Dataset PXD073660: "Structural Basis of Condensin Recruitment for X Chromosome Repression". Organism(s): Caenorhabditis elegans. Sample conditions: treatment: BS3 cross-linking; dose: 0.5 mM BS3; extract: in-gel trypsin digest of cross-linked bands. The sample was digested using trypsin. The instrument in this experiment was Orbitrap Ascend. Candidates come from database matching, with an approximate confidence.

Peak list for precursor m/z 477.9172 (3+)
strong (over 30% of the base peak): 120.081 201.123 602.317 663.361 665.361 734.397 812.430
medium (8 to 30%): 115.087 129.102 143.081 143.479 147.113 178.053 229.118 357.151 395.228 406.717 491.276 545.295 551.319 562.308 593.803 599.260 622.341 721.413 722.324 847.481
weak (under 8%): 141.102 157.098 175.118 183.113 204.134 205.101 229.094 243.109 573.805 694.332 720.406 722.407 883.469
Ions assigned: y1-H2O 129.102, y1 147.113, a2 201.123, NN internal 229.094, b2 229.118, NQ internal 243.109, NNQ internal 357.151, y3 491.276, y9++ 545.295, y4 562.308, y10-NH3++ 593.803, y10++ 602.317, y5 663.361, y6 734.397, y7 847.481
Peptide call: DLNNQLATAM[Carbamidomethyl]RK
P(correct): 65%
Also possible: DLNNQLATAMRK[Carbamidomethyl] (10%)